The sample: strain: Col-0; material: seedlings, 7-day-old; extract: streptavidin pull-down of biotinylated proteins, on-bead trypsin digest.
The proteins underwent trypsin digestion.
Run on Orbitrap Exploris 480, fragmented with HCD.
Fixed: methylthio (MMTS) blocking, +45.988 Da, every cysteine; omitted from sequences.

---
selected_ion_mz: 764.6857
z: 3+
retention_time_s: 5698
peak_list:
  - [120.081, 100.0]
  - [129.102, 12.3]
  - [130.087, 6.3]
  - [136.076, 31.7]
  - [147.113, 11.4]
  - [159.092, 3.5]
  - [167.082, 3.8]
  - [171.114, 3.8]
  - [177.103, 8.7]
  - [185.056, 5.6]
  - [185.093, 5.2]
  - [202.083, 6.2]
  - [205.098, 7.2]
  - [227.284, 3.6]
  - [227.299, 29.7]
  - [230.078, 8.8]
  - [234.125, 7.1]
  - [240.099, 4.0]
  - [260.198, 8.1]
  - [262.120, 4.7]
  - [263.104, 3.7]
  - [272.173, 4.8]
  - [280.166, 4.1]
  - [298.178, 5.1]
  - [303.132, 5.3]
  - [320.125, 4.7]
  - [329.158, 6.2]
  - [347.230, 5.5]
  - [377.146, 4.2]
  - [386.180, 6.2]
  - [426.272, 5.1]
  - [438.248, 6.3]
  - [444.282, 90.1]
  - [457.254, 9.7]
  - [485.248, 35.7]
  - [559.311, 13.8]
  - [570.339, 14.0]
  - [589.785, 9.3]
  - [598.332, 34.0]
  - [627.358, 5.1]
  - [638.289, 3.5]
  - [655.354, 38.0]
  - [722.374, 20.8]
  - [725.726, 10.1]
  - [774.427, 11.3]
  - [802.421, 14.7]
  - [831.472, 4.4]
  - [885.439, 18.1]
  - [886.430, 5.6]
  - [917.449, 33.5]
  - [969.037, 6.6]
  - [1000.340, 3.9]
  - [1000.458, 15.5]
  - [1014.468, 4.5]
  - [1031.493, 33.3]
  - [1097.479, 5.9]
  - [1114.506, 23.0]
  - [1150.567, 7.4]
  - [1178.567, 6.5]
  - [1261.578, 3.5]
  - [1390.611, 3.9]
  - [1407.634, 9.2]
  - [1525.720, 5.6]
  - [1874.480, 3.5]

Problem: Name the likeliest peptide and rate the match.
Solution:
1. RGDGVLGFDNFNDYYDPSLK - highly likely

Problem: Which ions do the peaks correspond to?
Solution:
ion	m/z
y1+	147.113
y2+	260.198
y3+	347.230
y4+	444.282
y5+	559.311
y6+	722.374
y7+	885.439
y8+	1000.458
y9+	1114.506
y10+	1261.578
b3+	329.158
b4+	386.180
b5+	485.248
b6+	598.332
b7+	655.354
b8+	802.421
b9+	917.449
b10+	1031.493
b11+	1178.567
b11++	589.785
b13+	1407.634
y1-H2O+	129.102
y1-NH3+	130.087
y4-H2O+	426.272
y9-NH3+	1097.479
b5-H2O++	234.125
b10-NH3+	1014.468
b12-NH3++	638.289
b13-NH3+	1390.611
a5+	457.254
a6+	570.339
a7+	627.358
a8+	774.427
a11+	1150.567
int PS-H2O	167.082
int LG	171.114
int GF-CO	177.103
int PS	185.093
int DN-CO	202.083
int GF	205.098
int DN	230.078
int NF	262.120
int FD	263.104
int PSL-H2O	280.166
int PSL	298.178
int GFD	320.125
int FDN	377.146
immonium F	120.081
immonium Y	136.076